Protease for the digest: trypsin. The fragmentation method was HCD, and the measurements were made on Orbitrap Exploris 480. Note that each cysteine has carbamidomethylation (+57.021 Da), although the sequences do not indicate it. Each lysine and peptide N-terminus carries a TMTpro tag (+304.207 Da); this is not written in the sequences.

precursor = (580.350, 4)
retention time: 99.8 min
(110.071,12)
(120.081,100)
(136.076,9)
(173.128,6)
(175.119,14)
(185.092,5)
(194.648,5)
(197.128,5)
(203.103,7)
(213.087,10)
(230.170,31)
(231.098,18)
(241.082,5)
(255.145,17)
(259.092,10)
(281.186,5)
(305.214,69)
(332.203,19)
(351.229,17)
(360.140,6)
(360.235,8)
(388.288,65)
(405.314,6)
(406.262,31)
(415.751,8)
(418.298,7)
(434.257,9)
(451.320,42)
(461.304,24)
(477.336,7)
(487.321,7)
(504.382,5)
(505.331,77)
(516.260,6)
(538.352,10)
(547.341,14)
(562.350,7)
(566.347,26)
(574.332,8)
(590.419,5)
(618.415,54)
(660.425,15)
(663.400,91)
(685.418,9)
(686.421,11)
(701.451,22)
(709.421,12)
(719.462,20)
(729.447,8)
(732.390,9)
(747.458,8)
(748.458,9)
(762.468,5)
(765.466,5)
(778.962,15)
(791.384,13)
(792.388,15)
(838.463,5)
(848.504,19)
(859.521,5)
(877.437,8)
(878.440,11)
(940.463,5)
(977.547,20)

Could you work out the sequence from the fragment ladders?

Precursor at m/z 580.350 and 4+, hence neutral mass 2317.371 Da.

The y ions, taken from the C-terminus, build up from water plus a proton (19.018):
y1 451.320: +432.302 = K(+304.21)
y2 566.347: +115.027 = D
y3 663.400: +97.053 = P
y4 762.468: +99.068 = V
From the last y ion to the intact peptide (MH+): 1555.91 = a stretch that the mass alone does not identify

b ions, from the N-terminus, starting at a proton (1.007):
b1 406.262: +405.255 = T with the terminal +304.21
b2 505.331: +99.069 = V
b3 618.415: +113.084 = L/I
b4 719.462: +101.047 = T
b5 848.504: +129.042 = E
b6 977.547: +129.043 = E

Across the two ladders, b 977.547 to the complement of y 762.468: 579.37 = a gap (could be F + K(+304.21), in either order)

Result: TVLTEE[gap 579.37]VPDK, incomplete where a mass is shown. Each L may be isoleucine.

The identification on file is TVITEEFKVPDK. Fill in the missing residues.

579.37 = FK[+304.2071] (calculated 579.371)
Calculated mass 2317.371 Da; observed 2317.371 Da.

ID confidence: confident, 99%
Peaks accounted for: 120.081 Imm-F, 185.092 int(PD-CO), 197.128 int(VP), 203.103 int(TE-CO), 213.087 int(PD), 231.098 int(TE), 241.082 int(EE-H2O), 259.092 int(EE), 305.214 whole tag, 332.203 y3^2, 360.140 int(TEE), 406.262 b1, 451.320 y1, 477.336 a2, 487.321 b2-H2O, 505.331 b2, 566.347 y2, 590.419 a3, 618.415 b3, 663.400 y3, 701.451 b4-H2O, 709.421 int(EFK), 719.462 b4, 762.468 y4, 778.962 b8^2, 838.463 int(EEFK), 848.504 b5, 977.547 b6